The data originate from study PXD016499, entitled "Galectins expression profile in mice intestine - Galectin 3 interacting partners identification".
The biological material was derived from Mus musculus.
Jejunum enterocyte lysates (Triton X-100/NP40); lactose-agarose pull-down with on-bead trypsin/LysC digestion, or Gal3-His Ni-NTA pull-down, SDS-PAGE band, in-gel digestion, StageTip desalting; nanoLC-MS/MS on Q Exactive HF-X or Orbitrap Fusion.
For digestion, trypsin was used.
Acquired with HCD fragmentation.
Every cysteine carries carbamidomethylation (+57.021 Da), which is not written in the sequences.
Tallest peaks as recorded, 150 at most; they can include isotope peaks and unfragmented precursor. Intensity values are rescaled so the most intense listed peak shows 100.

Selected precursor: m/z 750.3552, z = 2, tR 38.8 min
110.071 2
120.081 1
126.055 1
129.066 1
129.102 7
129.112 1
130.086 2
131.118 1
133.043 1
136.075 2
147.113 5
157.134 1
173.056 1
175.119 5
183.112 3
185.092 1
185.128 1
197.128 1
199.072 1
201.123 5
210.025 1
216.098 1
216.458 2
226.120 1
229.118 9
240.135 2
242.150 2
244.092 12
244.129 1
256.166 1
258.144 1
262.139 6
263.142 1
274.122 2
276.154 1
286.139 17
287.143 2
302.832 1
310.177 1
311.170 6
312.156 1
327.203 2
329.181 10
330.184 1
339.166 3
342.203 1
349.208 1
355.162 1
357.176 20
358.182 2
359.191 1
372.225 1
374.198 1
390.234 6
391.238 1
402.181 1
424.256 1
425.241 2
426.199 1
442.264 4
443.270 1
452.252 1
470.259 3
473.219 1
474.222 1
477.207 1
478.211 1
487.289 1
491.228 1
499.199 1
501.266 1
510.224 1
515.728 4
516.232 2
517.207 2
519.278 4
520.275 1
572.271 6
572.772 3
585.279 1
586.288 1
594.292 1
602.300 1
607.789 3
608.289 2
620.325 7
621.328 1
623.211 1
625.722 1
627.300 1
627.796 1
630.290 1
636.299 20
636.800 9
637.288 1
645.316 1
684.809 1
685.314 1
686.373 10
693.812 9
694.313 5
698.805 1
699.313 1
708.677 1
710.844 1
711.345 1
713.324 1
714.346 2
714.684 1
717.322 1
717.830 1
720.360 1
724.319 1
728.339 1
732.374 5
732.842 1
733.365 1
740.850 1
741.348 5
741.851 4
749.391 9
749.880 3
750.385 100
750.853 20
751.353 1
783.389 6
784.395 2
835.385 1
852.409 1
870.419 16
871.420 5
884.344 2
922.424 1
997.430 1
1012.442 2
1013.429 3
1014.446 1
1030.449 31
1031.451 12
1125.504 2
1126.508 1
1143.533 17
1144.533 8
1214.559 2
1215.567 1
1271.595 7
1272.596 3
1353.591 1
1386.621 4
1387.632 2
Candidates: {"LDGALCSYTEKDK": "99%"}
Chemical formula: C63H102N16O24S; Calculated monoisotopic mass: 1498.6974 Da; Bond coverage: 12 of 12; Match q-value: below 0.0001; Protein's organism: Mus musculus; Precursor neutral mass: 1498.696 Da; Residues whose order the peaks leave open: none
What each peak is: 1030.45: y8, 357.18: b4, 636.30: y11++, 1143.53: y9, 286.14: b3, 870.42: y7, 244.09: DGA internal, 1031.45: y8 13C, 329.18: a4, 693.81: y12++, 229.12: b2, 636.80: y11++ 13C, 1144.53: y9 13C, 1271.60: y11, 620.33: y5, 129.10: y1-H2O, 262.14: y2, 572.27: y9++, 783.39: y6, 390.23: y3, 741.35: p-H2O++, 694.31: y12++ 13C, 201.12: a2, 147.11: y1, 871.42: y7 13C, 741.85: p-H2O++ 13C, 515.73: y8++, 519.28: y4, 442.26: a5, 1386.62: y12, 572.77: y9++ 13C, 1272.60: y11 13C, 339.17: b4-H2O, 607.79: y10++, 1013.43: y8-NH3, 470.26: b5, 1012.44: y8-H2O, 242.15: GAL internal, 130.09: y1-NH3, 1387.63: y12 13C, 358.18: b4 13C, 516.23: y8++ 13C, 274.12: LC internal, 136.08: imm(Y), 784.40: y6 13C, 287.14: b3 13C, 608.29: y10++ 13C, 157.13: AL-CO internal, 133.04: imm(C(cam)), 173.06: DG internal, 852.41: y7-H2O, 685.31: y12-H2O++ 13C, 627.30: y11-H2O++, 684.81: y12-H2O++, 1353.59: b12, 372.23: y3-H2O, 602.30: a6, 621.33: y5 13C, 185.13: AL internal, 402.18: GALC internal, 443.27: a5 13C, 501.27: y4-H2O, 244.13: y2-H2O, 330.18: a4 13C, 258.14: a3, 630.29: b6, 391.24: y3 13C, 263.14: y2 13C, 699.31: b7-H2O, 452.25: b5-H2O, 717.32: b7, 359.19: TEK internal, 627.80: y11-H2O++ 13C, 129.07: GA internal, 474.22: TEKD internal